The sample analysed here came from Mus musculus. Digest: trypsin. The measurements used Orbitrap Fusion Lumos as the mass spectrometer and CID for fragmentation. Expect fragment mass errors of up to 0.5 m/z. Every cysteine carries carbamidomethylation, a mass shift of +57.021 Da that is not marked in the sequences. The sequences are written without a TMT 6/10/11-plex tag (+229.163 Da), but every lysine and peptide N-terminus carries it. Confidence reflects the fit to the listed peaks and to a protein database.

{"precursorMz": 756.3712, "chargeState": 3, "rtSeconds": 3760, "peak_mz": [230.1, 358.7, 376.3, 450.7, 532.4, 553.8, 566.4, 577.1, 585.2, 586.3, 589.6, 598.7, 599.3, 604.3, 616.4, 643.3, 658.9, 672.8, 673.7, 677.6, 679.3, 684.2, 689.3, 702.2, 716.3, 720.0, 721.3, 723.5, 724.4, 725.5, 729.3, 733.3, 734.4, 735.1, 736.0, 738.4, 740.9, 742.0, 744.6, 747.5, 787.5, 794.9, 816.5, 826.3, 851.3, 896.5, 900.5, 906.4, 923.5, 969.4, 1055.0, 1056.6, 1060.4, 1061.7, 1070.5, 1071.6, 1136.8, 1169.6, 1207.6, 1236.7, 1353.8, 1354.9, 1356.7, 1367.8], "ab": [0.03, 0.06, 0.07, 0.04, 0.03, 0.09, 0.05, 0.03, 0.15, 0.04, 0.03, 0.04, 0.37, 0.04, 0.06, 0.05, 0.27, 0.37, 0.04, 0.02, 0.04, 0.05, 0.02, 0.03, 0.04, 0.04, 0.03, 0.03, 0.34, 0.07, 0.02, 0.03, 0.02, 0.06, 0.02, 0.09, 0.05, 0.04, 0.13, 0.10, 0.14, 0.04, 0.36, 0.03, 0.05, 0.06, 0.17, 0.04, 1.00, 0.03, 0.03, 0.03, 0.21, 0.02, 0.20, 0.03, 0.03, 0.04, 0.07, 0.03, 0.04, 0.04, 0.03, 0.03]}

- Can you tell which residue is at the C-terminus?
  Arginine (R)

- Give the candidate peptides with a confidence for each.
  GGNSNGALCHFPFLYNNR (0.99)

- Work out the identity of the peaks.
  y4 at 566.4, y5 at 679.3, y6 at 826.3, y7 at 923.5, y8 at 1070.5, y9 at 1207.6, y10 at 1367.8, y10 2+ at 684.2, y11 2+ at 740.9, b6 at 716.3, b7 at 787.5, b8 at 900.5, b9 at 1060.4, b10 2+ at 599.3, b11 2+ at 672.8, b13 2+ at 794.9, b14 2+ at 851.3, y8 isotope at 1071.6

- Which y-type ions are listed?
  y4, y5, y6, y7, y8, y9, y10 and y11.